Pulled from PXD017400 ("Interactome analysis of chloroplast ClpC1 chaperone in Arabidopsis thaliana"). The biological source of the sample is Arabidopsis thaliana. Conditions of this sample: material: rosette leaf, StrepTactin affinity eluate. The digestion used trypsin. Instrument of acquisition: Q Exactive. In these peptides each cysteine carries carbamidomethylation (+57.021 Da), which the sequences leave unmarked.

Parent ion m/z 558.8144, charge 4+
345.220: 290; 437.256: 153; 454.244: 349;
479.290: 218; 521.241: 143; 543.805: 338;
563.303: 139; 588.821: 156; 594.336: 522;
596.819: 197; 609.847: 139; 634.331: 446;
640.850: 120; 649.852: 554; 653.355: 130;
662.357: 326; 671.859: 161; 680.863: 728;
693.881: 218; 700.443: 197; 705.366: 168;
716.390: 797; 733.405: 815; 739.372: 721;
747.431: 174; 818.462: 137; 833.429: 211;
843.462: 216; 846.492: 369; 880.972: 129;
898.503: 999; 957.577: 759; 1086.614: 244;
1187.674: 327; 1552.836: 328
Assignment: VISHPQALAQTEGSLNKLTPK (high)
Mods: none; Elemental formula: C98H166N28O31; Theoretical neutral mass: 2231.2274 Da; Error: +0.5 ppm; Bonds covered: 9 of 20; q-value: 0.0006
Ions assigned:
345.220 → y3
700.443 → y6
957.577 → y9
479.290 → y9²⁺
1086.614 → y10
543.805 → y10²⁺
1187.674 → y11
594.336 → y11²⁺
693.881 → y13²⁺
898.503 → y17²⁺
437.256 → b4
662.357 → b6
733.405 → b7
846.492 → b8
649.852 → y12-NH3²⁺